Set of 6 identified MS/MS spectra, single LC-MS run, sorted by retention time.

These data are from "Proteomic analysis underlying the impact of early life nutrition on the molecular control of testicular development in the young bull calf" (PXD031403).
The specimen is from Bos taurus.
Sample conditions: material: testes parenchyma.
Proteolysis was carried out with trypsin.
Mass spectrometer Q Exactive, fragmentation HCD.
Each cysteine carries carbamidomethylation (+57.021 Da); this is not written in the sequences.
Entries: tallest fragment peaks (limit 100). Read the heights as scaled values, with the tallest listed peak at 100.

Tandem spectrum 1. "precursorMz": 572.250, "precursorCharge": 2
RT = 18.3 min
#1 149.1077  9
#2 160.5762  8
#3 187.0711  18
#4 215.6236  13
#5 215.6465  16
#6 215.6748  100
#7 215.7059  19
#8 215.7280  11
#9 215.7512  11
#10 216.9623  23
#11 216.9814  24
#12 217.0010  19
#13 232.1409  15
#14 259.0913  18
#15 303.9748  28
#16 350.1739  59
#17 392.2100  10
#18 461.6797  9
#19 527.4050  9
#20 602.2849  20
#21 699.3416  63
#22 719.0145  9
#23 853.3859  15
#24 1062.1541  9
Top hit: ADEEPPSADGR, fairly high, 90%
Modifications: none | Calculated monoisotopic mass: 1142.4840 Da | Share of listed intensity explained: 33% | Measured neutral mass: 1142.485 Da
Ion assignments: 187.0711 = b2 | 232.1409 = y2 | 350.1739 = y7^2+ | 602.2849 = y6 | 699.3416 = y7

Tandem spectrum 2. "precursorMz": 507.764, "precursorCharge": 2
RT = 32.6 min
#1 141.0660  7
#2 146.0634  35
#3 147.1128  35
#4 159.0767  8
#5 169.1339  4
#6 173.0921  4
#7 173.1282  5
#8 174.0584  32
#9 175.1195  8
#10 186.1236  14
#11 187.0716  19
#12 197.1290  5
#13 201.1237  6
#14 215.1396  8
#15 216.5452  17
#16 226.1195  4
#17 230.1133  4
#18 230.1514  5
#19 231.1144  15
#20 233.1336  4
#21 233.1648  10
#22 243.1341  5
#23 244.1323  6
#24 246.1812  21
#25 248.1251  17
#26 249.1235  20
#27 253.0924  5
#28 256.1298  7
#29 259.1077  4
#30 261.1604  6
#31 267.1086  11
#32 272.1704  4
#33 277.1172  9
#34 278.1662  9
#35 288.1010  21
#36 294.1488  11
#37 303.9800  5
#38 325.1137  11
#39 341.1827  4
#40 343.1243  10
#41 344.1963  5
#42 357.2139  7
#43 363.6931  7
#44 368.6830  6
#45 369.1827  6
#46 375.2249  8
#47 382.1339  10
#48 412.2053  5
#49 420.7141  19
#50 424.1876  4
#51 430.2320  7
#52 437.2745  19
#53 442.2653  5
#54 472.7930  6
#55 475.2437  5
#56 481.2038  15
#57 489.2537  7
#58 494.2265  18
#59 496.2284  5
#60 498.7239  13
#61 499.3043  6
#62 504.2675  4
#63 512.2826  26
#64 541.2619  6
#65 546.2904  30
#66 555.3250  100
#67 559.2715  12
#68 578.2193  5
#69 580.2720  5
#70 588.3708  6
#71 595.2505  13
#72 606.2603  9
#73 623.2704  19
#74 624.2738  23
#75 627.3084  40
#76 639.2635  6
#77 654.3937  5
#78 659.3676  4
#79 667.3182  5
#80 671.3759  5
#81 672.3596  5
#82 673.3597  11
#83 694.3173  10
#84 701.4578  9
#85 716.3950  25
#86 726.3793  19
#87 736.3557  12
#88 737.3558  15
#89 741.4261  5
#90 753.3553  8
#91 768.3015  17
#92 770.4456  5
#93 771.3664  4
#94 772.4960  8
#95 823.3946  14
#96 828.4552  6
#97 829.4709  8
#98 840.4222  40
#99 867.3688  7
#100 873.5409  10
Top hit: ADSSVPSVPR, high, 99%
Modifications: none | Calculated monoisotopic mass: 1013.5142 Da | Share of listed intensity explained: 15% | Measured neutral mass: 1013.513 Da
Ion assignments: 159.0767 = a2 | 175.1195 = y1 | 187.0716 = b2 | 272.1704 = y2 | 278.1662 = y5^2+ | 343.1243 = b4-H2O | 555.3250 = y5 | 654.3937 = y6 | 741.4261 = y7 | 828.4552 = y8
Probable co-eluting peptide: AATALKDVVK (2+), giving 147.1128 = y1 | 246.1812 = y2 | 588.3708 = y5 | 671.3759 = b7 | 701.4578 = y6 | 770.4456 = b8 | 772.4960 = y7 | 873.5409 = y8

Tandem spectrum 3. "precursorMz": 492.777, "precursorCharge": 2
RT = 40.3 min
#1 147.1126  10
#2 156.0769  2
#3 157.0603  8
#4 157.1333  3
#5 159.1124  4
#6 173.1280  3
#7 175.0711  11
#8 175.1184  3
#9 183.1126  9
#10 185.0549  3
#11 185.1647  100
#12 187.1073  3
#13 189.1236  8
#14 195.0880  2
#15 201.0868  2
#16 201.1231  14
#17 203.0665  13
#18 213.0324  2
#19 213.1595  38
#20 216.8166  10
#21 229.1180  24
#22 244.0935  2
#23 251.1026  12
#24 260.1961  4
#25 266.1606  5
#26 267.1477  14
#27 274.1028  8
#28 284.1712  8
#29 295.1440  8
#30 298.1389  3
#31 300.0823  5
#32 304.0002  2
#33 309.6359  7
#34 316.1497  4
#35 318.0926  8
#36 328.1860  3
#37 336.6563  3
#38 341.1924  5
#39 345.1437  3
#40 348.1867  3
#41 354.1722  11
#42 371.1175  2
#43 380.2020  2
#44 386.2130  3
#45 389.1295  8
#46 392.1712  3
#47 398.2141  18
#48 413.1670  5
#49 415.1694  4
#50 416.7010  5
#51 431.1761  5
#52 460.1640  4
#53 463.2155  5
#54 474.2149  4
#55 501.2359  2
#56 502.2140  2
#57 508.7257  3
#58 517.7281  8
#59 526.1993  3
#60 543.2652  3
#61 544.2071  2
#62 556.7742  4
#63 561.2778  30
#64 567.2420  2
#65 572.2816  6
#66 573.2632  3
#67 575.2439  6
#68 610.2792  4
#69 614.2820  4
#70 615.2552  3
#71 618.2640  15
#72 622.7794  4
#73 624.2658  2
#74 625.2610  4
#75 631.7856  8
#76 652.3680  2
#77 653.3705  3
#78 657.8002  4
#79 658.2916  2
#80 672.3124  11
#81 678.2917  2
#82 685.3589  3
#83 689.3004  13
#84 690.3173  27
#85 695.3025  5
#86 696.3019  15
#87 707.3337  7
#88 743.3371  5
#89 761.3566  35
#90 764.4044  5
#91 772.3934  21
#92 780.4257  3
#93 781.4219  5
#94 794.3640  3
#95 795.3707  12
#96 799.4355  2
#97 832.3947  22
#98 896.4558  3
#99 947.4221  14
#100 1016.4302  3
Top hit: VLSLADNPR, high, 99%
Modifications: none | Calculated monoisotopic mass: 983.5400 Da | Share of listed intensity explained: 22% | Measured neutral mass: 983.539 Da
Ion assignments: 175.1184 = y1 | 185.1647 = a2 | 213.1595 = b2 | 386.2130 = y3 | 501.2359 = y4 | 572.2816 = y5 | 685.3589 = y6 | 772.3934 = y7
Probable co-eluting peptide: IVLDSDAAEYGGHK (3+), giving 147.1126 = y1 | 284.1712 = y2 | 341.1924 = y3 | 398.2141 = y4 | 561.2778 = y5 | 690.3173 = y6 | 761.3566 = y7 | 832.3947 = y8 | 947.4221 = y9

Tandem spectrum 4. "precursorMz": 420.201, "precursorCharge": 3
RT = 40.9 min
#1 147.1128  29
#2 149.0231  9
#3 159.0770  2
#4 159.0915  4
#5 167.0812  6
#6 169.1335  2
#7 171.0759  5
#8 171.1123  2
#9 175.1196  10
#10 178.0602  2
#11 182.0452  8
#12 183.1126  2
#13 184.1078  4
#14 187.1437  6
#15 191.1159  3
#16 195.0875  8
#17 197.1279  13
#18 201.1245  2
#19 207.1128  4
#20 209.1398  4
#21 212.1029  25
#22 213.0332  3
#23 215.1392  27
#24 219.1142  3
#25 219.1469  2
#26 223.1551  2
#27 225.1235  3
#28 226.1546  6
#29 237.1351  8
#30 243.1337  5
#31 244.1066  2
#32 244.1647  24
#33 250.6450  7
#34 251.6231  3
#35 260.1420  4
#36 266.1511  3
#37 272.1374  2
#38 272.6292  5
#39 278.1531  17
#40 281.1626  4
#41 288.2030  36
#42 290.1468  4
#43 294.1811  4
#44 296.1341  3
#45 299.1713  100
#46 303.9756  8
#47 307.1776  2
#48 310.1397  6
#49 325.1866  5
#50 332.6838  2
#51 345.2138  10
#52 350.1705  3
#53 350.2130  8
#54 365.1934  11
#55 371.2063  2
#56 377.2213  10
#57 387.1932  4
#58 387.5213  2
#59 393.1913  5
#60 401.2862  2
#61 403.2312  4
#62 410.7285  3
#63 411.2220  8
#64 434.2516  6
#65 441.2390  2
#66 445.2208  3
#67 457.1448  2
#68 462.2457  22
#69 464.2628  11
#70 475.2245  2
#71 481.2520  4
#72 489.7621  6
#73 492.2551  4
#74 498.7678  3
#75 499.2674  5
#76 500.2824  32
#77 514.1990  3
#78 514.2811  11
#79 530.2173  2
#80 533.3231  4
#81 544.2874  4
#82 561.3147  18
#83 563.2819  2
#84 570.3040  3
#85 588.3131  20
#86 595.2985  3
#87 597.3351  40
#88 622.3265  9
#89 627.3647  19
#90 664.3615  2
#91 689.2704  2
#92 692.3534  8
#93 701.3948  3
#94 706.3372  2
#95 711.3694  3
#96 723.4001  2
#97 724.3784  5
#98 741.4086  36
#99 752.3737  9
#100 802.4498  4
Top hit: DM[+15.9949]GHTLGWTPK, fairly high, 90%
Modifications: oxidation on M2 | Calculated monoisotopic mass: 1257.5812 Da | Share of listed intensity explained: 14% | Measured neutral mass: 1257.581 Da
Ion assignments: 147.1128 = y1 | 159.0915 = imm. W | 226.1546 = y2-H2O | 244.1647 = y2 | 266.1511 = y4^2+ | 345.2138 = y3 | 457.1448 = b4 | 489.7621 = y9-H2O^2+ | 498.7678 = y9^2+ | 563.2819 = y10-H2O^2+ | 570.3040 = y5-H2O | 588.3131 = y5 | 701.3948 = y6 | 802.4498 = y7

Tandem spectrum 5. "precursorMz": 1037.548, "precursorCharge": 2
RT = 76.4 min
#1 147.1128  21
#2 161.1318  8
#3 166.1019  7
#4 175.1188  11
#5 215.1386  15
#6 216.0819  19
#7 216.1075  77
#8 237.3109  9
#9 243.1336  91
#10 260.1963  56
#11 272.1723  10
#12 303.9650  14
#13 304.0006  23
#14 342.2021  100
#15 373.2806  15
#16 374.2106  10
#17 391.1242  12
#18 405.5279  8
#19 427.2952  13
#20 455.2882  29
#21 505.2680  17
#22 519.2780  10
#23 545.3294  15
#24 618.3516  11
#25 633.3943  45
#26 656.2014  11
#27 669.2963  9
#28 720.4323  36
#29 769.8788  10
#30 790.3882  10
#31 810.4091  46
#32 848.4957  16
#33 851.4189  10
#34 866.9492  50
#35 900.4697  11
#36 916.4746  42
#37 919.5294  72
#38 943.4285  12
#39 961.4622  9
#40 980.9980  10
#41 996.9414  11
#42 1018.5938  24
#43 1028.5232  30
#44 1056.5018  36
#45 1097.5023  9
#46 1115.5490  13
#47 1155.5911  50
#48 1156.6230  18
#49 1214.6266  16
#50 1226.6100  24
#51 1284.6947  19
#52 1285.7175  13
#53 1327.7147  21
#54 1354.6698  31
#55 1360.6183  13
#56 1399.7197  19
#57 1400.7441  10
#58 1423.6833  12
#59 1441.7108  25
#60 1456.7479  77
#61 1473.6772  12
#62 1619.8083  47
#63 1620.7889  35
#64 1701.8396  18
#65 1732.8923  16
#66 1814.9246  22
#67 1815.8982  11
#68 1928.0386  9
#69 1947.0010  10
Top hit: IEVLYGDEHVAQSPYILK, high, 99%
Modifications: none | Calculated monoisotopic mass: 2073.0783 Da | Share of listed intensity explained: 66% | Measured neutral mass: 2073.081 Da
Ion assignments: 147.1128 = y1 | 215.1386 = a2 | 243.1336 = b2 | 260.1963 = y2 | 342.2021 = b3 | 373.2806 = y3 | 374.2106 = int PYI | 427.2952 = a4 | 455.2882 = b4 | 505.2680 = int EVLY | 618.3516 = b5 | 633.3943 = y5 | 720.4323 = y6 | 769.8788 = b14^2+ | 790.3882 = b7 | 810.4091 = y14^2+ | 848.4957 = y7 | 851.4189 = b15^2+ | 866.9492 = y15^2+ | 916.4746 = y16^2+ | 919.5294 = y8 | 980.9980 = y17^2+ | 1018.5938 = y9 | 1056.5018 = b9 | 1226.6100 = b11 | 1284.6947 = y11 | 1354.6698 = b12 | 1399.7197 = y12 | 1423.6833 = b13-H2O | 1441.7108 = b13 | 1456.7479 = y13 | 1619.8083 = y14 | 1701.8396 = b15 | 1732.8923 = y15 | 1814.9246 = b16
Probable co-eluting peptide: TCEMGGLLVNTPEEPTLSK (2+), giving 545.3294 = y5 | 900.4697 = y8 | 1214.6266 = y11 | 1327.7147 = y12

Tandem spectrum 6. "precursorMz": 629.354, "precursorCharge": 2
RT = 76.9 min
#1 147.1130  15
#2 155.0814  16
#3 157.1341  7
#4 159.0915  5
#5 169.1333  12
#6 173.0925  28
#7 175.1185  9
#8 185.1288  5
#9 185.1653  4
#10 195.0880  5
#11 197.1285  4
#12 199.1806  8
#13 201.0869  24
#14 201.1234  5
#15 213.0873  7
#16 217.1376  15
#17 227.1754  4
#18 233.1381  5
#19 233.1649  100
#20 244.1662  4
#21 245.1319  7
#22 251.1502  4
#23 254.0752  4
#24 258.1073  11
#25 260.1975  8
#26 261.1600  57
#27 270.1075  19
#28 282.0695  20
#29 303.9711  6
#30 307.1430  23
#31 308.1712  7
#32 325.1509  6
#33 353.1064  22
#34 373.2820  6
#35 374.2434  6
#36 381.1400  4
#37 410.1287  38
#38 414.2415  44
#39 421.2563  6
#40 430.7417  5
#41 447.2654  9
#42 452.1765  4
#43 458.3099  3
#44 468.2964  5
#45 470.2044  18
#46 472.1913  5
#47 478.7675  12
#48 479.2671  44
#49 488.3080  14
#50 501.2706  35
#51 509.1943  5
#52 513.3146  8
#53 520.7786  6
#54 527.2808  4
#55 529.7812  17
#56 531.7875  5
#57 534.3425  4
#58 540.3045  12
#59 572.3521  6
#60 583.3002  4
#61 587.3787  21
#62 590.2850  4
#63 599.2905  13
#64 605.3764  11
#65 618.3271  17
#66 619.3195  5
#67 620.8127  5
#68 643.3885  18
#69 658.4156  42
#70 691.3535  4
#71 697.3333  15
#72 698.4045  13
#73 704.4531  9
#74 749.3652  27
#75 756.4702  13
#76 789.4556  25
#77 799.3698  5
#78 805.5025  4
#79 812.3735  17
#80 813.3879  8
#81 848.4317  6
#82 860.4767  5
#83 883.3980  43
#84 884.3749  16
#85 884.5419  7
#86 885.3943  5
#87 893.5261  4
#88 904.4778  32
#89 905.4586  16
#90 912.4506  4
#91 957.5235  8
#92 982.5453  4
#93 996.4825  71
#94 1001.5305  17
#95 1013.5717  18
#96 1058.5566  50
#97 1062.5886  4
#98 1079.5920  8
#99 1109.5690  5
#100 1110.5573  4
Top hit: LMEQLANLAVR, fairly high, 90%
Modifications: none | Calculated monoisotopic mass: 1256.6911 Da | Share of listed intensity explained: 7% | Measured neutral mass: 1256.693 Da
Ion assignments: 175.1185 = y1 | 217.1376 = a2 | 245.1319 = b2 | 458.3099 = y4 | 572.3521 = y5 | 643.3885 = y6 | 756.4702 = y7 | 884.5419 = y8 | 1013.5717 = y9
Probable co-eluting peptide: FLLADNLYCK (2+), giving 147.1130 = y1 | 261.1600 = b2 | 307.1430 = y2 | 374.2434 = b3 | 470.2044 = y3 | 697.3333 = y5 | 883.3980 = y7 | 996.4825 = y8 | 1109.5690 = y9